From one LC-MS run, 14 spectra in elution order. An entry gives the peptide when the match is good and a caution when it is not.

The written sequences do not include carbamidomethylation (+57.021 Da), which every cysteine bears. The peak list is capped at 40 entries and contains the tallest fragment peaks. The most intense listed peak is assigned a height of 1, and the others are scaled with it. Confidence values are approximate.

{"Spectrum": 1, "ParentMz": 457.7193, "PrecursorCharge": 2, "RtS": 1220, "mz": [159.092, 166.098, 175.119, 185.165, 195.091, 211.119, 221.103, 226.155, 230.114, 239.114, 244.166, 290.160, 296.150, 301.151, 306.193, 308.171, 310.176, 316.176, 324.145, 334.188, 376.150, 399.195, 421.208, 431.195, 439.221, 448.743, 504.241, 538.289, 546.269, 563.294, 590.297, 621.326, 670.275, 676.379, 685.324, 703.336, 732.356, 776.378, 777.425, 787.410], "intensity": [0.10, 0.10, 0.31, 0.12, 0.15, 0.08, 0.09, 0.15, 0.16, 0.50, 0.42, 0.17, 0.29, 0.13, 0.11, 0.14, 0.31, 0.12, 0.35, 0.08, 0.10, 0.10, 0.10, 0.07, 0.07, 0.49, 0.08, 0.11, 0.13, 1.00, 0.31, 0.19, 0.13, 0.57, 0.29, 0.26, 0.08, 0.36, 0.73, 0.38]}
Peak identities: y2 at 310.176, y3 at 439.221, y4 at 538.289, y5 at 685.324, b2 at 230.114, y3-18 at 421.208, y5-64 at 621.326
Proposed sequence: TQM(ox)VEYK, probable

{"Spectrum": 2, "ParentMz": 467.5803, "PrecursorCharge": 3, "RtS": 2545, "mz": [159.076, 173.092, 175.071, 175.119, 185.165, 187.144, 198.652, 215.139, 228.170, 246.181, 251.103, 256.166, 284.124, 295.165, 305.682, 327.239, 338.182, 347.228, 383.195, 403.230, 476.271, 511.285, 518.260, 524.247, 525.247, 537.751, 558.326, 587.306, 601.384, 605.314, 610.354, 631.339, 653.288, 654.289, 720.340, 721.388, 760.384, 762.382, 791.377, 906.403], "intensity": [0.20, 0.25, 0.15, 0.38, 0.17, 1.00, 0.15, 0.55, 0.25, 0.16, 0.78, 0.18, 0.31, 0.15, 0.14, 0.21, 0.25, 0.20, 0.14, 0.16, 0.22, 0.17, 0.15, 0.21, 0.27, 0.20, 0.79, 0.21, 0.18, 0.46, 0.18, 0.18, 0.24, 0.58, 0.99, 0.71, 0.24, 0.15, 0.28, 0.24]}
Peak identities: y2 at 246.181, y3 at 347.228, y4 at 476.271, y5 at 605.314, y6 at 720.340, y7 at 791.377, y8 at 906.403, y10^2 at 537.751, b2 at 228.170, b3 at 327.239, b6 at 610.354, b6^2 at 305.682, y5-18 at 587.306, internal PAD at 284.124, internal VPAD at 383.195
Proposed sequence: VKVPADADEETVK, confident

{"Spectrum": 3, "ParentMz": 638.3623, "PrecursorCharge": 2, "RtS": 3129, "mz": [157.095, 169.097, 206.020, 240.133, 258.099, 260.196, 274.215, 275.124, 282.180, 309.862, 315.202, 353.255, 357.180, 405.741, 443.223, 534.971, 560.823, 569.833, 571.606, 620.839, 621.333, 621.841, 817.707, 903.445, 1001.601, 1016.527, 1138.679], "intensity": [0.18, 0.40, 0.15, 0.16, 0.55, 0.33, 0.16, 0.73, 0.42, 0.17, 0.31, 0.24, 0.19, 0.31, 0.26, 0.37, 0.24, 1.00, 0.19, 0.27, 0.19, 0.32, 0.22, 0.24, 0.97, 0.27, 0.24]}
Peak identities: y2 at 260.196, y10 at 1001.601, y11^2 at 569.833, b2 at 275.124, b9 at 903.445, b10 at 1016.527, y11-18^2 at 560.823, b9-18^2 at 443.223
Proposed sequence: HHGSAVVNTIIK, probable

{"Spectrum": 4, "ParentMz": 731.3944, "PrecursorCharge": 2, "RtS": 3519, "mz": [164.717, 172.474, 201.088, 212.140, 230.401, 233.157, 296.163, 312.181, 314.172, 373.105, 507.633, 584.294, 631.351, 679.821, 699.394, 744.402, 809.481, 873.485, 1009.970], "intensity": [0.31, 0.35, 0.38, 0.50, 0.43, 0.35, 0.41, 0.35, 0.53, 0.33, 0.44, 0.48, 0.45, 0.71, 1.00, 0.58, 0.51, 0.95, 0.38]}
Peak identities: y7 at 873.485, y10^2 at 631.351, b2 at 201.088, b3 at 314.172, b3-18 at 296.163, p-64^2 at 699.394
Proposed sequence: EAIM(ox)KPQLM(ox)QLK, probable

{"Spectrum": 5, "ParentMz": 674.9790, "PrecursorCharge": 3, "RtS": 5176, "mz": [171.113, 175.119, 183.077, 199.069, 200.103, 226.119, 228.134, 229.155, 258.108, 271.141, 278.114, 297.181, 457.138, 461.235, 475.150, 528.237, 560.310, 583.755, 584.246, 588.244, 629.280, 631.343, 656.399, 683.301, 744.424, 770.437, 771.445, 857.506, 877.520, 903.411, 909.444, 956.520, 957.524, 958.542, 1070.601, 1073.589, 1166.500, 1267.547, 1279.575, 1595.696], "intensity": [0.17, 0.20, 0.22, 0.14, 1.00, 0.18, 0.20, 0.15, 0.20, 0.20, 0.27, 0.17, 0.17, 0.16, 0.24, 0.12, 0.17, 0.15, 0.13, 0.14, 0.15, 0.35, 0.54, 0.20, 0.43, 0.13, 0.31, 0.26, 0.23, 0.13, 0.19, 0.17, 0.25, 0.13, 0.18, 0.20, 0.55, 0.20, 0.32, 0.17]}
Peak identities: y2 at 229.155, b2 at 200.103, b3 at 271.141, b5 at 528.237, b6 at 629.280, y11-18 at 1279.575, y16-18^2 at 903.411, b2-17 at 183.077
Proposed sequence: AQAQETPQEEVTHSEELP, probable

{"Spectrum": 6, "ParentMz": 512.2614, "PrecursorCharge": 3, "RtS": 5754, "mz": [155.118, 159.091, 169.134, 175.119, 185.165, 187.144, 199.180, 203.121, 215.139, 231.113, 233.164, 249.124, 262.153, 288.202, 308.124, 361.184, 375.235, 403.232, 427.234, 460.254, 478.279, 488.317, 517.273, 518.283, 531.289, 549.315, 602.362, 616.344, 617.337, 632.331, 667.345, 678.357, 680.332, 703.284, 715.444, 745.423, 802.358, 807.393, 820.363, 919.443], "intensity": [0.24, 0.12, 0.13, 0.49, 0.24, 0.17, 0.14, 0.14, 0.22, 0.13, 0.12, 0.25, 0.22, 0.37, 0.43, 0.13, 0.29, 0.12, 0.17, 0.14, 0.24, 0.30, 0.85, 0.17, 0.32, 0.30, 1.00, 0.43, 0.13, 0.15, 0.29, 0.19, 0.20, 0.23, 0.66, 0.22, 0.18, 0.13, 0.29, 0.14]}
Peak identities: y1 at 175.119, y3 at 361.184, y4 at 460.254, y5 at 517.273, y6 at 616.344, b7 at 820.363, b8 at 919.443, b6-18 at 703.284, b7-18 at 802.358
Proposed sequence: FHEGYSVVVGVGER, probable
Likely co-fragmented peptide: SGYLNLISR (2+), giving y2 at 262.153, b3 at 308.124, y3 at 375.235, y5 at 602.362, y6 at 715.444

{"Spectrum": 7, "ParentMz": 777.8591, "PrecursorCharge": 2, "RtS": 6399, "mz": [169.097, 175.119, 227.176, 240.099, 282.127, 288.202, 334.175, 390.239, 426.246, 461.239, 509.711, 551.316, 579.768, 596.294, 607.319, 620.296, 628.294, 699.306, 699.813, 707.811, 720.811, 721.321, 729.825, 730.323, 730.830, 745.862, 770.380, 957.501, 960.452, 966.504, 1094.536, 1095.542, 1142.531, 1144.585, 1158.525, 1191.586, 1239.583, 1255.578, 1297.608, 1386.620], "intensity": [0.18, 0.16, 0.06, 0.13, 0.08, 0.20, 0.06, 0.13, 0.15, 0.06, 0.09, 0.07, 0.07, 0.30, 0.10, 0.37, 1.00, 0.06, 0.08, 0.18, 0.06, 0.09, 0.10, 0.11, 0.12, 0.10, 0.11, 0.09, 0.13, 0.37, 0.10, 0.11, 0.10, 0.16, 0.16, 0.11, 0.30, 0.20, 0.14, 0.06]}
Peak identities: y1 at 175.119, y4 at 426.246, y10 at 1158.525, y10^2 at 579.768, y11 at 1255.578, y11^2 at 628.294, y12 at 1386.620, b2 at 169.097, y11-64 at 1191.586, y11-64^2 at 596.294, b3-18 at 282.127, p-64^2 at 745.862, internal PPIDM(ox)E at 699.306
Proposed sequence: APMPPIDM(ox)EMPPGR, possible; APMPPIDMEM(ox)PPGR, unlikely

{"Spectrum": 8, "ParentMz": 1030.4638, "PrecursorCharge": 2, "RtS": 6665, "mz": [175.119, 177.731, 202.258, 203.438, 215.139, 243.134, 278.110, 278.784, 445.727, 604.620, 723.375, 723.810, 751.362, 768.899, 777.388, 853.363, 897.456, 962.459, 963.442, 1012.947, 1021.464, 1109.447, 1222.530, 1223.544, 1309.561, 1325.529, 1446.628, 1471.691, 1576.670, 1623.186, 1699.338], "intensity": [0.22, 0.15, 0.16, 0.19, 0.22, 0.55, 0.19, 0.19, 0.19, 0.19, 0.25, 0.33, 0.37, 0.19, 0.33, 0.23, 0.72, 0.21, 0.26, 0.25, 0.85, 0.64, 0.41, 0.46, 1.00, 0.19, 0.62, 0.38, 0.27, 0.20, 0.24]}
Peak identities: nothing assigned
Proposed sequence: not identified

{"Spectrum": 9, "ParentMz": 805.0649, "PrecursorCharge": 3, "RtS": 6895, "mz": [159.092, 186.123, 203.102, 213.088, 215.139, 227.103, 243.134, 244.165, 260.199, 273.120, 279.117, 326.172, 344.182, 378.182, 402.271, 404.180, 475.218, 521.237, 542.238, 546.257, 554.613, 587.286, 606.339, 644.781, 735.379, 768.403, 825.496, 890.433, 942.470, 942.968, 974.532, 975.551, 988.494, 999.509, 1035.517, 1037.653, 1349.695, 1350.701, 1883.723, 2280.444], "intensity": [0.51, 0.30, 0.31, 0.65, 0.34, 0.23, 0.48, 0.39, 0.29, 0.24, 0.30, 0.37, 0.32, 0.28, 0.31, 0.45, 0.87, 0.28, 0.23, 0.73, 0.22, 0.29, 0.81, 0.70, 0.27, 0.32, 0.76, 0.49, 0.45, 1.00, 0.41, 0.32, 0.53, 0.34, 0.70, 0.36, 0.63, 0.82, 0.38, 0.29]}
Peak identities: y2 at 244.165, y6 at 606.339, y7 at 735.379, y12 at 1349.695, y17^2 at 942.470, y18^2 at 1035.517, b3 at 344.182, b5 at 587.286, b17^2 at 988.494, b2-18 at 213.088, b3-18 at 326.172, a2 at 203.102, W immonium at 159.092, y17^2 iso1 at 942.968, y12 iso1 at 1350.701
Proposed sequence: ETIWGEYGKPEFQLEPAGHPK, probable

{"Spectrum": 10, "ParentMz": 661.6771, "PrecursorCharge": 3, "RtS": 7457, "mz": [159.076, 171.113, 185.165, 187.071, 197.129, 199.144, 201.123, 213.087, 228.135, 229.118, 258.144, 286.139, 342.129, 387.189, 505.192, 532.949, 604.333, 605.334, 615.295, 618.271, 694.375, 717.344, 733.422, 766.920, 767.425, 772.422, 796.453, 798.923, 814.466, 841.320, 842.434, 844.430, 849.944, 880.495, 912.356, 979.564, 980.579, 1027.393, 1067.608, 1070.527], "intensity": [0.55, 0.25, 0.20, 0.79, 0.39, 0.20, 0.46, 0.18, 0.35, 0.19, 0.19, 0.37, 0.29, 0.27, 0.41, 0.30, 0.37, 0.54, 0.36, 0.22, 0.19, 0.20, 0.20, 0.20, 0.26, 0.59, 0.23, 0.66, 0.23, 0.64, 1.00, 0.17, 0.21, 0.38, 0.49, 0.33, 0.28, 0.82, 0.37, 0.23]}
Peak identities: y5 at 605.334, y6 at 733.422, y7 at 880.495, y8 at 979.564, y13^2 at 798.923, b2 at 187.071, b3 at 286.139, b4 at 387.189, y13-64^2 at 766.920, a2 at 159.076, a3 at 258.144, internal PDE at 342.129, internal PDEY at 505.192, internal PDEYIV at 717.344, y13-64^2 iso1 at 767.425
Proposed sequence: GEVTPDEYIVFKPTLM(ox)K, probable

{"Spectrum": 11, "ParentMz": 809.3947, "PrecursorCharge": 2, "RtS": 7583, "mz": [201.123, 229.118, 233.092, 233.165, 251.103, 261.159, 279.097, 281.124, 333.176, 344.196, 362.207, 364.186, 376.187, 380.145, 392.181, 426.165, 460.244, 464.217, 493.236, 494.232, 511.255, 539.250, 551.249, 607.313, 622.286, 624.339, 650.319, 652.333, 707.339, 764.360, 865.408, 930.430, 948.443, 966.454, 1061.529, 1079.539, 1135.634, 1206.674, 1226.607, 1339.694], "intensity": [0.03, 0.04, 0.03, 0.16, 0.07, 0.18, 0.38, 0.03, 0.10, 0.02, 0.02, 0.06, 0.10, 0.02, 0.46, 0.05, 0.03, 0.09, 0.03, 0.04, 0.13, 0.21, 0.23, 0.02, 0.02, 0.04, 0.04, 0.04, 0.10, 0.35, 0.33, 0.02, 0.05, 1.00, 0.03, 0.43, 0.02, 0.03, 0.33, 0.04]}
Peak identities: y3 at 333.176, y4 at 464.217, y5 at 551.249, y6 at 650.319, y7 at 707.339, y8 at 764.360, y9 at 865.408, y10 at 966.454, y11 at 1079.539, y12 at 1226.607, y13 at 1339.694, b2 at 279.097, b3 at 392.181, b4 at 539.250, b5 at 652.333, y10-18 at 948.443, y11-18 at 1061.529, a2 at 251.103, a3 at 364.186, a4 at 511.255, a5 at 624.339, internal DI-28 at 201.123, internal DI at 229.118, internal IF-28 at 233.165, internal IF at 261.159, internal FIT-18 at 344.196, internal FIT at 362.207, internal DIF at 376.187
Proposed sequence: YDIFITTGGVSMGEK, confident

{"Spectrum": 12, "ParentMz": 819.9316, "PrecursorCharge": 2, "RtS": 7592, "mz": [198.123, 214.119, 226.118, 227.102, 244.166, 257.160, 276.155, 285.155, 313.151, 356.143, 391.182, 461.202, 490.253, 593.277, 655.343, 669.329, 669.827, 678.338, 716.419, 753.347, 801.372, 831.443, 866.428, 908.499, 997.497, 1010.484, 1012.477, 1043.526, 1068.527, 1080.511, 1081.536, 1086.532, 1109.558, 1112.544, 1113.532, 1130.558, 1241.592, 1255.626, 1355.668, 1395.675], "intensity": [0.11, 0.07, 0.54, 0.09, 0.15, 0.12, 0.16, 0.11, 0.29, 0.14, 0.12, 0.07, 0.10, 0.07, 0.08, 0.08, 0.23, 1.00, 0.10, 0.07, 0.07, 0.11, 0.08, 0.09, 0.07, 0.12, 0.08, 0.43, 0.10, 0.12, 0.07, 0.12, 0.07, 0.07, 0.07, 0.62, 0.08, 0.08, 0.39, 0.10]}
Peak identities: y2 at 244.166, y11 at 1255.626, b3 at 214.119, b4 at 285.155, b14 at 1395.675, y12-17^2 at 669.329, a4 at 257.160
Proposed sequence: GGVAVFIDAEHALDPK, probable

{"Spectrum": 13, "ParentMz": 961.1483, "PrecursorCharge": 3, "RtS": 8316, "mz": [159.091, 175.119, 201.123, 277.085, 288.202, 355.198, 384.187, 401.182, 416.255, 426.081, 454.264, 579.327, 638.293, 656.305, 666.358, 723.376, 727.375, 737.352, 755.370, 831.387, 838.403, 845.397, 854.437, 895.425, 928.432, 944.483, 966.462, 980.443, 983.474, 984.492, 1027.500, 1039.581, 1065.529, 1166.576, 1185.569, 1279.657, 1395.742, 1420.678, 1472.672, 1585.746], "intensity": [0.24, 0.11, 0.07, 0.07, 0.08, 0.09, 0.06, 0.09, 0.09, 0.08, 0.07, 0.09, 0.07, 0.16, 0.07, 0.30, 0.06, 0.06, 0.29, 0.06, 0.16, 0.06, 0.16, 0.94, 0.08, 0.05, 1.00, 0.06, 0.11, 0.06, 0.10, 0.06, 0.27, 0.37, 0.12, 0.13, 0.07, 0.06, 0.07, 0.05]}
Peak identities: nothing assigned
Proposed sequence: unknown

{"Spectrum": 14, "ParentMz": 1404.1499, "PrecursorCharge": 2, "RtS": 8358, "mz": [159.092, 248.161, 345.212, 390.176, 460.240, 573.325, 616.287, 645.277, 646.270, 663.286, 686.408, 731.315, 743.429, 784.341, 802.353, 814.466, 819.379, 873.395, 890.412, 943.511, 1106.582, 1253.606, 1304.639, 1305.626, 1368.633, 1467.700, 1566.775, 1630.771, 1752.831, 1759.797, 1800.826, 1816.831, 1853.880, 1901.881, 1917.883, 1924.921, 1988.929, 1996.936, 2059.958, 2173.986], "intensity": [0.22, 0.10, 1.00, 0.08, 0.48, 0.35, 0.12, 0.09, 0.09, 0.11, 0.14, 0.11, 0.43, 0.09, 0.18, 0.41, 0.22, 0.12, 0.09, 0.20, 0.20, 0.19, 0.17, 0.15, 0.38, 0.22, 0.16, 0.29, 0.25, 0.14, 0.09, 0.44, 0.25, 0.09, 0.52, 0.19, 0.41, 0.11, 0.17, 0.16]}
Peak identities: y2 at 248.161, y3 at 345.212, y4 at 460.240, y5 at 573.325, y6 at 686.408, y7 at 743.429, y8 at 814.466, y9 at 943.511, y10 at 1106.582, y11 at 1253.606, y12 at 1368.633, y13 at 1467.700, y14 at 1630.771, y15 at 1759.797, y16 at 1816.831, y17 at 1917.883, y18 at 1988.929, y19 at 2059.958, y20 at 2173.986, b8 at 819.379, b9 at 890.412, y12-64 at 1304.639, y14-64 at 1566.775, y16-64 at 1752.831, y17-64 at 1853.880, y18-64 at 1924.921, b6-18 at 616.287, b7-17 at 731.315, b8-17 at 802.353, b9-17 at 873.395, internal GFNA at 390.176, W immonium at 159.092
Proposed sequence: GVSWGFNAATGEYVDM(ox)YEAGIIDPTK, confident

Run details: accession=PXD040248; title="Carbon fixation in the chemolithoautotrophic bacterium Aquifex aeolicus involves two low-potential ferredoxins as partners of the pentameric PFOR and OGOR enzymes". Sample source (organism): Aquifex aeolicus. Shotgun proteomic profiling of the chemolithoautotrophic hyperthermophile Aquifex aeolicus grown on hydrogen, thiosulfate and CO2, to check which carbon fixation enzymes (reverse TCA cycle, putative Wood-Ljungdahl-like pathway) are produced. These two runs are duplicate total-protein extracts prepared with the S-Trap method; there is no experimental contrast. The peptides come from proteins digested with trypsin. The peptide ions were fragmented by HCD; the mass spectrometer was Q Exactive.